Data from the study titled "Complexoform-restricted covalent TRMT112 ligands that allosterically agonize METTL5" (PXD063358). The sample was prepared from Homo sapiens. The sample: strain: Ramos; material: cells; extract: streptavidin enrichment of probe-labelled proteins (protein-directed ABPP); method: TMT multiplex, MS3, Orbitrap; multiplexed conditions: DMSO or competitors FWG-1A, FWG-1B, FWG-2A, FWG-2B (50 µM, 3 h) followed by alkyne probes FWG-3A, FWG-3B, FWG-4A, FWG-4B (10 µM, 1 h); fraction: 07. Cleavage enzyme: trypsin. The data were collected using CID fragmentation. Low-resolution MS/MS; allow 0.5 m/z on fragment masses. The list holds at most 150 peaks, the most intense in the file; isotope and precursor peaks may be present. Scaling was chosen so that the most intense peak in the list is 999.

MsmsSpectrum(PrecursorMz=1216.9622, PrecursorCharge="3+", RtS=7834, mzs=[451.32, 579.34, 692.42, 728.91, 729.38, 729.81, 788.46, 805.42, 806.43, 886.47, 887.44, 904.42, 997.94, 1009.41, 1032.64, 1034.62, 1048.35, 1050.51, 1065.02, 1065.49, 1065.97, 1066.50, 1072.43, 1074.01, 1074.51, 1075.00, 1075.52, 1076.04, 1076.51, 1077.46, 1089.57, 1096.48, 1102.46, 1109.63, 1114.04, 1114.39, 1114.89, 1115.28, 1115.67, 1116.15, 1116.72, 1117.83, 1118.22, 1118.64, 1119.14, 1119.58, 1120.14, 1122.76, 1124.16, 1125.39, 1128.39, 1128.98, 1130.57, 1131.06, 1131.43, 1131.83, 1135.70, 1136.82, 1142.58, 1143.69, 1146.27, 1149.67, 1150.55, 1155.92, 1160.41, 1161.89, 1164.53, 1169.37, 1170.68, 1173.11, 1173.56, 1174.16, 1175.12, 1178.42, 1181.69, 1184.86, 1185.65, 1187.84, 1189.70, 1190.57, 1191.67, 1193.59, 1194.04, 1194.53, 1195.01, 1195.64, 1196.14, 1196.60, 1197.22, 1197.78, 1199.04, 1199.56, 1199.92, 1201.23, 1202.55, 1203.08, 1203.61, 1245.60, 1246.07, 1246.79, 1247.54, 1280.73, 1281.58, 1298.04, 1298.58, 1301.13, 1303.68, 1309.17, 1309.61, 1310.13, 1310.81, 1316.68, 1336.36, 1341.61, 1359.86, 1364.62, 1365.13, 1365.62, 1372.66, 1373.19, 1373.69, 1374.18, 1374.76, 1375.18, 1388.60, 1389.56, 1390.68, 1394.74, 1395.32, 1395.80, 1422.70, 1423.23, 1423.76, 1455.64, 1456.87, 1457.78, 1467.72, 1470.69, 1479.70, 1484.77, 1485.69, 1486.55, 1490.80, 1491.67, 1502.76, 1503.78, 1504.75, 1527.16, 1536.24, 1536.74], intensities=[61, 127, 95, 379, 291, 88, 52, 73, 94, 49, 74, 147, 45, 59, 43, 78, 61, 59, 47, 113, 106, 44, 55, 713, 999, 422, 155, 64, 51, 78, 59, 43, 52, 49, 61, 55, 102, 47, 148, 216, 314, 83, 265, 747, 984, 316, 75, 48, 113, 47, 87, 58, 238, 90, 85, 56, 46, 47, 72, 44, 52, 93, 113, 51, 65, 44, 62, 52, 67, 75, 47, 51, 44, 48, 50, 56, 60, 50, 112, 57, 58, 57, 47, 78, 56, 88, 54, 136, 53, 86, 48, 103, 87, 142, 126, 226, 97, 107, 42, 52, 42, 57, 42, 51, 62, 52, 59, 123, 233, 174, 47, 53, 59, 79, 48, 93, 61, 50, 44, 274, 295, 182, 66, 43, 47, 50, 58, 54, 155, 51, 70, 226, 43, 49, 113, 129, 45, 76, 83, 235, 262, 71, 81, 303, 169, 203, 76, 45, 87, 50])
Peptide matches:
* DYVNSLLVQGGVGSLPGTSNSM(+15.99)PPLDVENIQK(+304.21) 0.90
Precursor error: -0.8 ppm; Share of listed intensity explained: 27%; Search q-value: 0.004; Protein's organism: Homo sapiens; Residues whose order the peaks leave open: D1-L7, G11-V12, G13-S14, P16-M22, P24-L25, V27-E28, N29-Q31
Fragment annotation: y1 451.32, y4 806.43, y6 1034.62, y7 1149.67, y9 1359.86, y10 1456.87, y10(2+) 728.91, y17(2+) 1074.51, y18(2+) 1130.57, y20(2+) 1203.08, y23(2+) 1309.61, y24(2+) 1373.69, y25(2+) 1423.23, b7 805.42, b8 904.42, b9 1032.64, b10 1089.57, b12 1245.60, b15 1502.76, b15-18 1484.77, b15-17 1485.69, y2 or b5 579.34, y3 or b6 692.42, y26(2+) or b29(2+) 1479.70, y27(2+) or b30(2+) 1536.24, b15-17 isotope 1486.55